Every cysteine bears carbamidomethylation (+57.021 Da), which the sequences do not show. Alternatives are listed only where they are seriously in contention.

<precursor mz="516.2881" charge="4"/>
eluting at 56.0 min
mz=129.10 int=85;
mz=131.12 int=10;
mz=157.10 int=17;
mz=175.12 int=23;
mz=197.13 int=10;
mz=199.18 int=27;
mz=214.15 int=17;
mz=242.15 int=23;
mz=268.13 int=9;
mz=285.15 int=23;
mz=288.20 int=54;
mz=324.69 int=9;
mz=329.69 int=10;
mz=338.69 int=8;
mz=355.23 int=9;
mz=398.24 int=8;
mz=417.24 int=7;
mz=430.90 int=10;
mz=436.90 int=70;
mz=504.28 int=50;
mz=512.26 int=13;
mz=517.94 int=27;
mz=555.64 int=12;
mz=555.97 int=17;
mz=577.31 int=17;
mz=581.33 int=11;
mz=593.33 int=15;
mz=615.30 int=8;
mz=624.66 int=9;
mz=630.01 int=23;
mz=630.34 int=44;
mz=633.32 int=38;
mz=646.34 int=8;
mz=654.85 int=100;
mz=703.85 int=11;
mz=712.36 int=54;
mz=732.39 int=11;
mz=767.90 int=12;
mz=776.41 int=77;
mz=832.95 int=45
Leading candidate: [+43.0058]-LQLIKDYREKVESELR
Est. probability: 99%
Other candidates: none in contention
Chemical formula: C90H152N26O29
Bonds covered: 12 of 15
Protein: 14-3-3 protein theta (YWHAQ, P27348)
Position in protein: 76-91
Organism: Homo sapiens
Order not fixed by the main ion series: Y7-K10
Fragment annotation:
mz=129.10 int=85 "a1";
mz=131.12 int=10 "?";
mz=157.10 int=17 "b1";
mz=175.12 int=23 "y1";
mz=197.13 int=10 "?";
mz=199.18 int=27 "?";
mz=214.15 int=17 "internal QL-CO";
mz=242.15 int=23 "internal QL";
mz=268.13 int=9 "b2-NH3";
mz=285.15 int=23 "b2";
mz=288.20 int=54 "y2";
mz=324.69 int=9 "?";
mz=329.69 int=10 "?";
mz=338.69 int=8 "?";
mz=355.23 int=9 "internal QLI";
mz=398.24 int=8 "b3";
mz=417.24 int=7 "y3";
mz=430.90 int=10 "?";
mz=436.90 int=70 "y10 3+";
mz=504.28 int=50 "y4";
mz=512.26 int=13 "?";
mz=517.94 int=27 "y12 3+";
mz=555.64 int=12 "y13 3+";
mz=555.97 int=17 "y13 3+ isotope";
mz=577.31 int=17 "internal YREK";
mz=581.33 int=11 "?";
mz=593.33 int=15 "y14 3+";
mz=615.30 int=8 "y5-H2O";
mz=624.66 int=9 "?";
mz=630.01 int=23 "b15 3+";
mz=630.34 int=44 "b15 3+ isotope";
mz=633.32 int=38 "y5";
mz=646.34 int=8 "y10-NH3 2+";
mz=654.85 int=100 "y10 2+";
mz=703.85 int=11 "y11-NH3 2+";
mz=712.36 int=54 "y11 2+";
mz=732.39 int=11 "y6";
mz=767.90 int=12 "y12-NH3 2+";
mz=776.41 int=77 "y12 2+";
mz=832.95 int=45 "y13 2+"

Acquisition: Sample species: Homo sapiens. The sample: clinical group: histologically normal; time: fetal; material: testis; extract: basic reversed-phase peptide fractionation; method: basic reversed-phase fractionation, LTQ Orbitrap Elite; fraction: 27. Peptides were generated by digestion with trypsin. These are HCD spectra.